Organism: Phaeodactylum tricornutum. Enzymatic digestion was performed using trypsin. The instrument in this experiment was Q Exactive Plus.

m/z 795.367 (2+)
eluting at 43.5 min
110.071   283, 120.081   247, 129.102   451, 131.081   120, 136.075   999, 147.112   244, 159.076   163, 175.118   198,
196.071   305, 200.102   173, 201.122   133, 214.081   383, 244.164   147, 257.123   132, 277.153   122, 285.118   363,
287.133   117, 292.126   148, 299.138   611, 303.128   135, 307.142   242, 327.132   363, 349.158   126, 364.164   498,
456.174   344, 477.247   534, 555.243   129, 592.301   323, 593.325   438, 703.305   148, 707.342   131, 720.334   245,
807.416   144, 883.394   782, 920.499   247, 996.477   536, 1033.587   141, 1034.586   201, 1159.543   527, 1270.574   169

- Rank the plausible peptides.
  GSSAQYLYQDLGC(cam)K
Conf.: 0.99

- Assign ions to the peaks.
  147.112  y1 +K
307.142  y2 +C(cam)
364.164  y3 +G
477.247  y4 +L
720.334  y6 +QD
883.394  y7 +Y
996.477  y8 +L
1159.543  y9 +Y
303.128  b4
129.102  y1-H2O
703.305  y6-NH3
1270.574  y10-NH3
214.081  b3-H2O
285.118  b4-H2O
131.081  internal-SA-CO
159.076  internal-SA
200.102  internal-AQ
277.153  internal-YL
287.133  internal-SAQ
292.126  internal-QY
136.075  Y immonium